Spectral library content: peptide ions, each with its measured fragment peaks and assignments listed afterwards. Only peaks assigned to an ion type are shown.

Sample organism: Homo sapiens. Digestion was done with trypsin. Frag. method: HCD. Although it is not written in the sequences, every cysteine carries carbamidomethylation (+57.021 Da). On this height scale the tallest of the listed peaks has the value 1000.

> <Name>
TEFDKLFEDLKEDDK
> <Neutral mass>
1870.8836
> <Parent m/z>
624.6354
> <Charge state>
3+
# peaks
129.102 = 967 [y1-18]
130.086 = 333 [y1-17]
147.112 = 489 [y1]
203.102 = 1000 [a2]
231.097 = 708 [b2]
262.140 = 724 [y2]
374.198 = 434 [y6^2+]
504.280 = 158 [internal FDKL]
506.211 = 230 [y4]
616.298 = 142 [y5-18]
634.308 = 141 [y5]
748.366 = 345 [b12^2+]
821.398 = 533 [y13^2+]
862.424 = 286 [y7]
1138.533 = 320 [y9]
Posterior probability: 0.99

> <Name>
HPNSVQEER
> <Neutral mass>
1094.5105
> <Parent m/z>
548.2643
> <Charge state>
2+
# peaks
110.072 = 979 [H immonium]
112.087 = 40 [R-17 immonium]
158.093 = 45 [y1-17]
175.119 = 275 [y1]
184.107 = 35 [internal PN-28]
212.103 = 135 [internal PN]
217.109 = 40 [b2-18]
235.119 = 496 [b2]
299.135 = 54 [internal PNS]
304.162 = 278 [y2]
331.152 = 282 [b3-18]
433.202 = 31 [y3]
471.221 = 85 [y8-17^2+]
479.733 = 378 [y8^2+]
517.247 = 31 [b5-18]
539.257 = 1000 [p-18^2+]
561.264 = 112 [y4]
660.332 = 56 [y5]
747.363 = 341 [y6]
774.356 = 68 [b7-18]
844.380 = 295 [y7-17]
861.407 = 450 [y7]
941.427 = 32 [y8-17]
958.460 = 734 [y8]
Posterior probability: 0.99

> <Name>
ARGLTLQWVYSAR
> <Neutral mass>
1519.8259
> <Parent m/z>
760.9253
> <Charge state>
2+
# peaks
136.077 = 334 [Y immonium]
158.094 = 134 [y1-17]
159.093 = 339 [W immonium]
175.120 = 1000 [y1]
211.121 = 608 [b2-17]
228.148 = 200 [b2]
268.143 = 222 [b3-17]
316.165 = 261 [y3-17]
479.224 = 111 [y4-17]
496.254 = 123 [y4]
595.324 = 114 [y5]
740.442 = 285 [b7]
751.921 = 261 [p-18^2+]
752.420 = 314 [p-17^2+]
781.403 = 397 [y6]
909.465 = 416 [y7]
926.534 = 238 [b8]
1022.549 = 213 [y8]
1025.602 = 435 [b9]
1105.589 = 99 [y9-18]
1123.603 = 320 [y9]
1293.700 = 631 [y11]
1318.735 = 252 [a12]
1346.737 = 332 [b12]
Posterior probability: 0.99